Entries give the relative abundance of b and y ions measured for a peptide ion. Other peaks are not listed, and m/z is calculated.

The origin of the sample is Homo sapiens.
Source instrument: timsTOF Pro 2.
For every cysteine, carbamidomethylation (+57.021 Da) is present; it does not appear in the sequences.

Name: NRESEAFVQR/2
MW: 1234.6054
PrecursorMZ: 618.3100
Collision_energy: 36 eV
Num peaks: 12
303.178 47 y2
402.246 79 y3
487.226 83 b4
549.314 46 y4
616.269 69 b5
620.352 100 y5
687.306 50 b6
749.394 50 y6
834.374 52 b7
836.426 28 y7
933.442 40 b8
965.469 66 y8

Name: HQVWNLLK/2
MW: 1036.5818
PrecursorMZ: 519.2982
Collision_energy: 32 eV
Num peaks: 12
260.197 48 y2
266.125 34 b2
365.193 46 b3
373.281 52 y3
487.324 56 y4
551.273 42 b4
665.315 43 b5
673.403 28 y5
772.472 64 y6
778.399 100 b6
891.484 54 b7
900.530 59 y7

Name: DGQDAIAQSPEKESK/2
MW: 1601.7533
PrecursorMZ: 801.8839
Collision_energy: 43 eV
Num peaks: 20
363.187 40 y3
416.141 59 b4
487.178 53 b5
491.282 44 y4
600.262 53 b6
620.325 50 y5
671.299 52 b7
717.378 36 y6
799.358 43 b8
804.410 35 y7
886.390 18 b9
932.468 63 y8
983.443 32 b10
1003.505 100 y9
1112.485 51 b11
1116.589 44 y10
1187.627 33 y11
1302.654 47 y12
1369.623 41 b13
1456.655 14 b14

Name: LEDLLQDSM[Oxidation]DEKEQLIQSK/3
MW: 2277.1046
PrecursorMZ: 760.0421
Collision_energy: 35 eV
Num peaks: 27
243.134 60 b2
358.161 67 b3
362.203 46 y3
471.245 60 b4
475.287 36 y4
551.809 54 y9++
584.329 24 b5
588.372 24 y5
609.322 34 y10++
682.840 46 y11++
712.388 37 b6
716.430 21 y6
726.356 36 y12++
781.848 17 b13++
783.869 32 y13++
845.473 47 y7
845.877 27 b14++
847.899 100 y14++
904.441 57 y15++
960.983 29 y16++
1018.496 52 y17++
1061.482 10 b9
1083.018 45 y18++
1102.610 19 y9
1305.552 12 b11
1364.673 4 y11
1451.705 11 y12

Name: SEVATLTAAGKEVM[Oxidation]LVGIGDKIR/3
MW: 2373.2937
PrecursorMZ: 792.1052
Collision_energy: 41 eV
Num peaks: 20
217.082 43 b2
316.150 53 b3
387.187 29 b4
416.298 35 y3
531.325 34 y4
588.346 23 y5
601.319 39 b6
701.430 58 y6
702.367 31 b7
702.856 59 b14++
758.452 27 y7
765.937 54 y14++
801.456 61 y15++
836.974 34 y16++
837.443 60 b17++
857.520 47 y8
887.498 12 y17++
970.604 27 y9
994.564 100 y19++
1100.598 15 b22++

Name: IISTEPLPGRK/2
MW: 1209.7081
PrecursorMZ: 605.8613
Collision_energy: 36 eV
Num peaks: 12
303.214 27 y2
314.207 22 b3
360.235 25 y3
415.255 33 b4
457.288 42 y4
544.298 31 b5
570.372 39 y5
667.425 100 y6
796.468 41 y7
897.515 32 y8
984.547 50 y9
1097.631 16 y10

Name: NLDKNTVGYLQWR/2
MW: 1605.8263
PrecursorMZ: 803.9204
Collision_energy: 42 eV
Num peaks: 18
228.134 44 b2
343.161 61 b3
361.198 100 y2
471.256 73 b4
489.257 36 y3
585.299 55 b5
602.341 92 y4
686.347 54 b6
765.404 80 y5
785.415 49 b7
822.426 93 y6
921.494 66 y7
1005.500 54 b9
1022.542 54 y8
1118.584 36 b10
1136.585 64 y9
1264.680 81 y10
1379.707 50 y11

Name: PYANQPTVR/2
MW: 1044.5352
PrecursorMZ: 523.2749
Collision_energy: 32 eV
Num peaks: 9
261.123 25 b2
332.160 32 b3
446.203 49 b4
472.288 100 y4
574.262 29 b5
600.346 31 y5
714.389 45 y6
785.426 65 y7
948.490 22 y8

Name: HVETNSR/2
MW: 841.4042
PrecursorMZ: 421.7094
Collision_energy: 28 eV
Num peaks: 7
237.135 19 b2
366.177 8 b3
376.194 25 y3
467.225 21 b4
606.284 100 y5
668.300 27 b6
705.353 26 y6

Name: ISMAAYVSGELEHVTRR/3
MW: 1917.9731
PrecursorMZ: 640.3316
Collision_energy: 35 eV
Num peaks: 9
332.164 29 b3
641.847 20 y11++
668.395 68 y5
723.378 74 y12++
758.897 72 y13++
794.416 100 y14++
859.936 61 y15++
903.452 96 y16++
1282.686 93 y11

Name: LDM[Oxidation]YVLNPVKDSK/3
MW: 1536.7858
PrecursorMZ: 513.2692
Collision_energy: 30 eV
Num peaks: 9
337.198 100 y6++
349.172 40 y3
376.154 46 b3
576.335 59 y5
673.388 55 y6
751.370 50 b6
787.431 64 y7
900.515 10 y8
1162.647 37 y10

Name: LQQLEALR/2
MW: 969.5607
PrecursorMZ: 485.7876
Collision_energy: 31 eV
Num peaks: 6
242.150 56 b2
359.240 64 y3
488.283 32 y4
601.367 38 y5
729.425 100 y6
857.484 40 y7

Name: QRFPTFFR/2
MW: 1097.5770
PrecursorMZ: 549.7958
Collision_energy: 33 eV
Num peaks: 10
285.167 100 b2
432.235 10 b3
469.256 79 y3
570.303 9 y4
630.336 55 b5
667.356 38 y5
777.404 51 b6
814.425 10 y6
924.473 61 b7
970.526 30 y7

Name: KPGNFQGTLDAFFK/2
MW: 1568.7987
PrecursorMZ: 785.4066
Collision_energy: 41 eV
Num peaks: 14
294.181 44 y2
441.250 64 y3
512.287 100 y4
627.314 59 y5
898.467 40 y8
943.500 24 b9
1026.526 16 y9
1058.526 30 b10
1129.564 18 b11
1276.632 6 b12
1287.637 37 y11
1344.658 49 y12
1423.700 52 b13
1441.711 38 y13